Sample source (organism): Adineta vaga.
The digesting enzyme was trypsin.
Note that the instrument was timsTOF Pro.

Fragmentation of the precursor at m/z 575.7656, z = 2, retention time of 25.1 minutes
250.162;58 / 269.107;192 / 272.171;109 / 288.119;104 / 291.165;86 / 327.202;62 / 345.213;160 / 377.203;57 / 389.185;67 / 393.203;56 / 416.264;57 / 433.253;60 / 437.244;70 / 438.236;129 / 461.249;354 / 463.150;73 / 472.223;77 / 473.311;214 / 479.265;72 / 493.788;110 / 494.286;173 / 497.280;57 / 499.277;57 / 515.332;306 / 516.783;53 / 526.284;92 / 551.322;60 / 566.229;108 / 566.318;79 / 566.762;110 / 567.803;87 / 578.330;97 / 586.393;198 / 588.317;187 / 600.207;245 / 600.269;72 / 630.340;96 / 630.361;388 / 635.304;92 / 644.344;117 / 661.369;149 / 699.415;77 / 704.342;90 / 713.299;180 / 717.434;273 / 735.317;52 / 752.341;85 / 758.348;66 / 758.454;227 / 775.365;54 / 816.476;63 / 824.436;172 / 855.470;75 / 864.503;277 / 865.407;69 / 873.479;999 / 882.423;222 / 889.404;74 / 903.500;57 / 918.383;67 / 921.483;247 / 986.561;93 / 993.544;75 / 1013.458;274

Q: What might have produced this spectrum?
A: HMESDIFGSK - high

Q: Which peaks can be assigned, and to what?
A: 269.107: b2+, 291.165: y3+, 438.236: y4+, 551.322: y5+, 566.762: p-H2O++, 600.207: b5+, 713.299: b6+, 865.407: y8-NH3+, 882.423: y8+, 1013.458: y9+

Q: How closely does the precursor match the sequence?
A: +3.6 ppm, based on a calculated m/z of 575.7635.